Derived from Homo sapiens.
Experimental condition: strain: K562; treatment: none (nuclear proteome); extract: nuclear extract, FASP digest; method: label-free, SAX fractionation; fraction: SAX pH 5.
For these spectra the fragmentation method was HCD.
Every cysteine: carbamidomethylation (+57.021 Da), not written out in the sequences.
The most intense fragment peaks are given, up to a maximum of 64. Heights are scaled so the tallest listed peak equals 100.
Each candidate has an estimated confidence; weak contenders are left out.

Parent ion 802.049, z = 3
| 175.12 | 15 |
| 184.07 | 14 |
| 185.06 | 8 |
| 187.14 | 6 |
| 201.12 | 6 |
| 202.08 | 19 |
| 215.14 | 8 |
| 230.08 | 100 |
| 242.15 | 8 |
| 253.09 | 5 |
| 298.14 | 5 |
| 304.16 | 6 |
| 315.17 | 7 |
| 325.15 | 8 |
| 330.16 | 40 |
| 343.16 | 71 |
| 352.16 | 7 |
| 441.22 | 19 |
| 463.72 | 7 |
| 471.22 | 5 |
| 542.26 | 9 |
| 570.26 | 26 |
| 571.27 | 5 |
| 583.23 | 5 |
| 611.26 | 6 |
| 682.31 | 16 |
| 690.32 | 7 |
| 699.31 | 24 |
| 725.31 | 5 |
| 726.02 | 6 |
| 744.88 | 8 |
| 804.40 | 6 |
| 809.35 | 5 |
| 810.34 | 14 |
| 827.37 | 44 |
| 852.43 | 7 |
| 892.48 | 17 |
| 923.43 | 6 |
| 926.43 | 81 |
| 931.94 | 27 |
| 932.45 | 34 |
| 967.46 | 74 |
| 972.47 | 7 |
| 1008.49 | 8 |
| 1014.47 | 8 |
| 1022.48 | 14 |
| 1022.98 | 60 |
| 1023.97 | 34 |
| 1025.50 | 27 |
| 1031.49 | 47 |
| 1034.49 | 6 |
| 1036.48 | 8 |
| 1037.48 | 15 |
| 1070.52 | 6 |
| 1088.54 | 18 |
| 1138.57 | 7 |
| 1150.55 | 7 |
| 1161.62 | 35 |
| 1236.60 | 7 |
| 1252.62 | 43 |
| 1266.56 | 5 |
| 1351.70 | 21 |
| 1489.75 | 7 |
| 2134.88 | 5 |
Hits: {"NDIQACVDHVNLVVQEEHER": "99%"}
Formula: C99H158N32O36S; Monoisotopic mass: 2403.1237 Da; Matched intensity: 70%; Source protein: Ras GTPase-activating-like protein IQGAP1 (IQGAP1, P46940); Position in protein: 519-538; Protein's organism: Homo sapiens; Order not fixed by the main ion series: N1-D2, C6-D8
Marked peaks: 175.12 -> y1, 202.08 -> a2, 230.08 -> b2, 242.15 -> int(IQ), 253.09 -> int(DH), 304.16 -> y2, 315.17 -> a3, 325.15 -> b3-18, 343.16 -> b3, 352.16 -> int(VDH), 441.22 -> y3, 463.72 -> y7^2, 471.22 -> b4, 542.26 -> b5, 570.26 -> y4, 690.32 -> b12^2, 699.31 -> y5, 744.88 -> y12^2, 809.35 -> y6-18, 810.34 -> y6-17, 827.37 -> y6, 923.43 -> y15-17^2, 926.43 -> y7, 931.94 -> y15^2, 967.46 -> y16^2, 1008.49 -> y8-17, 1022.48 -> y17-18^2, 1022.98 -> y17-17^2, 1025.50 -> y8, 1031.49 -> y17^2, 1138.57 -> y9, 1252.62 -> y10, 1266.56 -> b11, 1351.70 -> y11